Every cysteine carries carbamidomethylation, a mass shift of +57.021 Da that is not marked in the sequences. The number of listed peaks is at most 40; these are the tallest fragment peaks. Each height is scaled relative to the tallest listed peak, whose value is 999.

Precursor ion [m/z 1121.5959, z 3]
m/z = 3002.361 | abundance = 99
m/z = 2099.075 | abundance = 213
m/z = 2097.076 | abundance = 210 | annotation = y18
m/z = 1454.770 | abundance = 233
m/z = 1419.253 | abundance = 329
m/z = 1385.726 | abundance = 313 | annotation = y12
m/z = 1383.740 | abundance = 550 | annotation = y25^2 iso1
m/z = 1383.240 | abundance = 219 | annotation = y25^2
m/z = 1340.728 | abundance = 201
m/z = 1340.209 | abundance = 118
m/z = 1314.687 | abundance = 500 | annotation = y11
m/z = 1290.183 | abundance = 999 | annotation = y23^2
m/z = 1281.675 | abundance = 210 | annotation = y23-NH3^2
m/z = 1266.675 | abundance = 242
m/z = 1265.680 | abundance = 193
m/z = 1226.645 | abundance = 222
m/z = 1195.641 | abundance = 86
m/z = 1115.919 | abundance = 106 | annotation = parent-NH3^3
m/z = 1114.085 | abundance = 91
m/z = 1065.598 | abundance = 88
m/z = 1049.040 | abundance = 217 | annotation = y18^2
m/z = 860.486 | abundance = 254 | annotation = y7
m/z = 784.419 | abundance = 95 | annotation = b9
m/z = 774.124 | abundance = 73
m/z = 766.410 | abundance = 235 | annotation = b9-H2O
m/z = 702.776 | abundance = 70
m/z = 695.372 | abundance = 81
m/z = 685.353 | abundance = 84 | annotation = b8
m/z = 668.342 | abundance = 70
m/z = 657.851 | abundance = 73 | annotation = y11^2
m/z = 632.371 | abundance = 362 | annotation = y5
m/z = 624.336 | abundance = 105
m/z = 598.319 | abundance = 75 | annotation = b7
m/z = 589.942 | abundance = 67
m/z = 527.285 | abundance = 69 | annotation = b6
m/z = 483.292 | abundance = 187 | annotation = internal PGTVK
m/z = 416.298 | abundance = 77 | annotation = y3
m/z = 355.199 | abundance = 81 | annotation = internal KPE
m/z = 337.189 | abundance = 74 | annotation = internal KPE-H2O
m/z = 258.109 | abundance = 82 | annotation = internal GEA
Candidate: VGLGEAASVPGTVKPEDKLEAPELDLDSELRK, 90%
Chemical formula: C146H244N38O52; Monoisotopic mass: 3361.7617 Da; Intensity explained: 66%; Cleavages seen: 10 of 31; From protein: Titin (Ttn, A2ASS6); Location: 25790-25821; Protein's organism: Mus musculus; Precursor neutral mass: 3361.766 Da

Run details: Biological source: Mus musculus. The sample: material: soleus muscle fiber sarcoplasm, laser-microdissected; extract: tryptic digest. The protease used was trypsin. Measurements were performed with Q Exactive as the instrument.